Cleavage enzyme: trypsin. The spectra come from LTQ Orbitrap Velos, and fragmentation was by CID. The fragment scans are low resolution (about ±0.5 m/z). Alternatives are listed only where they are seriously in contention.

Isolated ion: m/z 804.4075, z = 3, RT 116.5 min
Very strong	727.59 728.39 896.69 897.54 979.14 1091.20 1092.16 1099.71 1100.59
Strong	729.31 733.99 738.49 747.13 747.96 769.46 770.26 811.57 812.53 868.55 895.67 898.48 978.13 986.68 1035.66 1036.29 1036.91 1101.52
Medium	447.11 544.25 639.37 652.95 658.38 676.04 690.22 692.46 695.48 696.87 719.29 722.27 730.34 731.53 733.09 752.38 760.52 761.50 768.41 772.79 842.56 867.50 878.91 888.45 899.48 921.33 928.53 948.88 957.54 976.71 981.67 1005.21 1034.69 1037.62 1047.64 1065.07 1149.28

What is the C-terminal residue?
Lysine [K].

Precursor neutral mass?
The value is 2410.201 Da, the product of (m/z − 1.00728) and 3.

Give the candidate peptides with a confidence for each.
LVQDYGLESEVAQHLAATYGDK(+4.03) (firm)

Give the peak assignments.
| m/z | ion |
|---|---|
| 639.37 | y12²⁺ |
| 652.95 | b12²⁺ or y18³⁺ |
| 658.38 | y6 |
| 842.56 | y8 |
| 868.55 | y16²⁺ or b16-H2O²⁺ |
| 896.69 | y17²⁺ |
| 1036.29 | y19²⁺ |

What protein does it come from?
Glycerol-3-phosphate dehydrogenase, mitochondrial (GPD2, P43304), residues 483 to 504.